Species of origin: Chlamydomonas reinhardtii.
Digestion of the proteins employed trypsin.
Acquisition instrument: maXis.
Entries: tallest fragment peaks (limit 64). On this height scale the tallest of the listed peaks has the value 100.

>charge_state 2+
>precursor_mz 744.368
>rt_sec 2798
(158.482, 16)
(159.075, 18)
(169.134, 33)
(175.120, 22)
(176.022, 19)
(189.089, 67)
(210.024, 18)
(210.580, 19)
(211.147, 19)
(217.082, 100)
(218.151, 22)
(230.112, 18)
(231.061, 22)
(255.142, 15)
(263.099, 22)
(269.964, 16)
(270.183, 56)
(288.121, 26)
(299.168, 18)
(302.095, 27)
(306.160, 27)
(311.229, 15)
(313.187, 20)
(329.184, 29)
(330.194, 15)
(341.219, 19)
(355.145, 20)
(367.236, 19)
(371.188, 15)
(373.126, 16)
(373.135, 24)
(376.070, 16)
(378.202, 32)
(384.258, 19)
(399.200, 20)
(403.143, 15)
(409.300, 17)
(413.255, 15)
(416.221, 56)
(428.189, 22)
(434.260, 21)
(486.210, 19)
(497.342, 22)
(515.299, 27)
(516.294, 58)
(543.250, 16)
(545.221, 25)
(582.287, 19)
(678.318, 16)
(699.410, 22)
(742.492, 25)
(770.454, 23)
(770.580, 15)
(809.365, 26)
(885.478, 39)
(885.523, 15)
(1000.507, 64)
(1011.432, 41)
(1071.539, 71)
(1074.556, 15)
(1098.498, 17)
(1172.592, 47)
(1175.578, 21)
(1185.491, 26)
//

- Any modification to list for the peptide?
  No, none.

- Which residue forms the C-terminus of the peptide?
  R, arginine.

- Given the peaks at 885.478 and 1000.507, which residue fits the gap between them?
  Here the gap is 115.029, a match for aspartate (D) with its residue mass of 115.027.

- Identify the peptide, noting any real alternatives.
    SEVTADDAALVSGPR 99%

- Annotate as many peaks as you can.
  b2+ at 217.082 | y11+ at 1071.539 | a2+ at 189.089 | y10+ at 1000.507 | y4+ at 416.221 | y12+ at 1172.592 | y9+ at 885.478 | y5+ at 515.299 | TAD internal at 288.121 | ADDA internal at 373.135 | y8+ at 770.454 | y1+ at 175.120 | y7+ at 699.410 | y4-NH3+ at 399.200 | y2-NH3+ at 255.142 | TADD internal at 403.143

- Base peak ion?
  The signal at m/z 217.082 is annotated b2+: the first 2 residues (SE), charge 1+.

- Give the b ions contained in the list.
  b2.

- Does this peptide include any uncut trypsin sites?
  The peptide contains none.